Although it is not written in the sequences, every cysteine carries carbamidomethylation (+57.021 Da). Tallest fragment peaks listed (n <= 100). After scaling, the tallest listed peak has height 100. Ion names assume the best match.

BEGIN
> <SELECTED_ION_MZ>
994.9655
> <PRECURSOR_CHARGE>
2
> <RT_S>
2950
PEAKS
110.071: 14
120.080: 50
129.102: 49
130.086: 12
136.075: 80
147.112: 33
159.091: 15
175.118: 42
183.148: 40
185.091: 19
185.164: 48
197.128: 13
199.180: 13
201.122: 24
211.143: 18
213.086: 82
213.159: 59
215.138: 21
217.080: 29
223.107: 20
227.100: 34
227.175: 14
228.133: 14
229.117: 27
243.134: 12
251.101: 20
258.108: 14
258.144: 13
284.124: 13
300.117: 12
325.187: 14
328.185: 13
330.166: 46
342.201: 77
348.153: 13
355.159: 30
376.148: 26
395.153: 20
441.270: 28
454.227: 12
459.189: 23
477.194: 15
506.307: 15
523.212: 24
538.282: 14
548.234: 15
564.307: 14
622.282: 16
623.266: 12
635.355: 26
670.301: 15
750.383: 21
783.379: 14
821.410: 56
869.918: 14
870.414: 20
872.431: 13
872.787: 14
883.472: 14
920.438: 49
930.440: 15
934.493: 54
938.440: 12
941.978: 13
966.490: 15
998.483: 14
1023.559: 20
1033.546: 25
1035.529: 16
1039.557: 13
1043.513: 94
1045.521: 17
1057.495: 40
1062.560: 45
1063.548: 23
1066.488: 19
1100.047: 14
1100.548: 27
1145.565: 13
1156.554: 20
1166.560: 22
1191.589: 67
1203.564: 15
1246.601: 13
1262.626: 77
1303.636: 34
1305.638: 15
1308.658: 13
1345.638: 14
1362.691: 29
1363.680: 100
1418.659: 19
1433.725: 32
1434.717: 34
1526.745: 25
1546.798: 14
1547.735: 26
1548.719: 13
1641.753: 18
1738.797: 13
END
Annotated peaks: 175.118 = y1 +R, 506.307 = y4 +AFL, 635.355 = y5 +E, 750.383 = y6 +D, 821.410 = y7 +A, 934.493 = y8 +L, 1062.560 = y9 +Q, 1191.589 = y10 +E, 1262.626 = y11 +A, 1363.680 = y12 +T, 1526.745 = y13 +Y, 1641.753 = y14 +D, 1738.797 = y15 +P, 869.918 = y15 2+, 251.101 = b2 +YS, 348.153 = b3 +P, 1045.521 = y9-NH3, 223.107 = a2, 300.117 = internal SPD, 376.148 = internal PDY, 477.194 = internal PDYT, 548.234 = internal PDYTA, 120.080 = Imm-F, 136.075 = Imm-Y, 870.414 = y15 2+ M+1
ID: YSPDYTAEQLADEAFLR
Estimated confidence: 99%
PTMs: none
Formula: C89H129N21O31
Monoisotopic mass: 1987.9163 Da
Bond coverage: 13 of 16
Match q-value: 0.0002
Precursor neutral mass: 1987.916 Da
Probable second peptide in the scan: TDLIEDGTFDGYVAAFQK [z=2] - 147.112 = y1, 217.080 = b2, 330.166 = b3, 564.307 = y5, 998.483 = y9, 1246.601 = y11, 1418.659 = y13

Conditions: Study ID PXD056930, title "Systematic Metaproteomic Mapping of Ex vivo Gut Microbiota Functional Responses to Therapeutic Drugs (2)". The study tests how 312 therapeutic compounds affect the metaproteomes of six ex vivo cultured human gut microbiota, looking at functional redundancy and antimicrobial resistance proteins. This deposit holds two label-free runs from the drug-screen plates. Experimental condition: organism: human gut metagenome; material: feces (ex vivo cultured gut microbiota). Enzymatic digestion was performed using trypsin. Measured on Orbitrap Exploris 480 (HCD).